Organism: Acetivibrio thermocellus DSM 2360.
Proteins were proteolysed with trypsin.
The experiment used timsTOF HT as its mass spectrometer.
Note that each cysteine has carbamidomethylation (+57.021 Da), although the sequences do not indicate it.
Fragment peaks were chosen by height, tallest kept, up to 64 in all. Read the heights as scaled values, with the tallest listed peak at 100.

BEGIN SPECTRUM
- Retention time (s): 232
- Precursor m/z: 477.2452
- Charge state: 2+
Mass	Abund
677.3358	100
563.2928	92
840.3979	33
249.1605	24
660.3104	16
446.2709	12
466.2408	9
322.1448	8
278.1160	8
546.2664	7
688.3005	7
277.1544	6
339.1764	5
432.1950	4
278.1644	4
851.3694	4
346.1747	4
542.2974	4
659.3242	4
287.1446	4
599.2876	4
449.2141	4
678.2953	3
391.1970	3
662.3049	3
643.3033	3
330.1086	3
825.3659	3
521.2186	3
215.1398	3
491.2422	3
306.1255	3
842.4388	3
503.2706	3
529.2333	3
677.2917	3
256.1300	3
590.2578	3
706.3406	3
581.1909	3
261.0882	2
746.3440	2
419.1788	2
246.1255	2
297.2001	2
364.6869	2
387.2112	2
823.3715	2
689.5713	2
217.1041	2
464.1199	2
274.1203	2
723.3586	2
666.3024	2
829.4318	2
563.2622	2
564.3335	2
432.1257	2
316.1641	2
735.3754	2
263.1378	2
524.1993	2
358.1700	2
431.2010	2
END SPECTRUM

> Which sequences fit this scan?
1. LYNPQYR	0.98

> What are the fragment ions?
249.1605: a2
277.1544: b2
391.1970: b3
449.2141: y3-NH3
466.2408: y3
546.2664: y4-NH3
563.2928: y4
599.2876: b5-NH3
660.3104: y5-NH3
677.3358: y5
823.3715: y6-NH3
840.3979: y6

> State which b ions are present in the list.
b2 and b3.